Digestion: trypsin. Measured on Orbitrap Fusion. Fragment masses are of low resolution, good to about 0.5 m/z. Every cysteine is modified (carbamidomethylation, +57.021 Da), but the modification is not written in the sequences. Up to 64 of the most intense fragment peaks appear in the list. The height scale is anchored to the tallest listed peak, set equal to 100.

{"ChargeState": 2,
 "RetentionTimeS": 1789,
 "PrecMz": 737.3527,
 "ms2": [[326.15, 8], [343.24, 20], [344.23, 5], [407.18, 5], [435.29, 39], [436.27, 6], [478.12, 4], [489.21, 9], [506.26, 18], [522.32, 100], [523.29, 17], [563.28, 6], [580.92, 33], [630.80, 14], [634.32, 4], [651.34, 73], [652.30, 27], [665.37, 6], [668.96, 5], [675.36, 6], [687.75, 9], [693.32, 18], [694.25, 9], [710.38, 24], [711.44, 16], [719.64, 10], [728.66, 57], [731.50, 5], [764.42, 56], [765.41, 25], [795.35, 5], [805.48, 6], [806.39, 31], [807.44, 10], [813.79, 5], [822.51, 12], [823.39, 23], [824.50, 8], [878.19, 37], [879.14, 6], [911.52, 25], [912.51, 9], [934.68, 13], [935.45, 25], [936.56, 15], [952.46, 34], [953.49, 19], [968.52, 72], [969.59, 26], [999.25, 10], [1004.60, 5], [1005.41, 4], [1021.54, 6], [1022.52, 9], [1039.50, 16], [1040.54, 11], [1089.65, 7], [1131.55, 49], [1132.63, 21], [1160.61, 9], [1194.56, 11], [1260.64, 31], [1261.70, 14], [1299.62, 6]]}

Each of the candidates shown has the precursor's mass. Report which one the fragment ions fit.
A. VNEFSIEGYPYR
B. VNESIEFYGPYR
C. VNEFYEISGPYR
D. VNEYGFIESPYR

D, that is, VNEYGFIESPYR.

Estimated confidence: 99%
Fragment ions: 435.29: y3 +PYR | 522.32: y4 +S | 651.34: y5 +E | 764.42: y6 +I | 911.52: y7 +F | 968.52: y8 +G | 1131.55: y9 +Y | 1260.64: y10 +E | 630.80: y10^2 | 343.24: b3 +VNE | 506.26: b4 +Y | 563.28: b5 +G | 710.38: b6 +F | 823.39: b7 +I | 952.46: b8 +E | 1039.50: b9 +S | 1299.62: b11 +PY | 634.32: y5-NH3 | 326.15: b3-NH3 | 489.21: b4-NH3 | 693.32: b6-NH3 | 805.48: b7-H2O | 806.39: b7-NH3 | 935.45: b8-NH3 | 1021.54: b9-H2O | 1022.52: b9-NH3 | 478.12: a4 | 795.35: a7 | 728.66: p-H2O^2 | 436.27: y3 iso1 | 523.29: y4 iso1 | 652.30: y5 iso1 | 694.25: b6-NH3 iso1 | 765.41: y6 iso1 | 807.44: b7-NH3 iso1 | 824.50: b7 iso1 | 912.51: y7 iso1 | 936.56: b8-NH3 iso1 | 953.49: b8 iso1 | 969.59: y8 iso1 | 1040.54: b9 iso1 | 1132.63: y9 iso1 | 1261.70: y10 iso1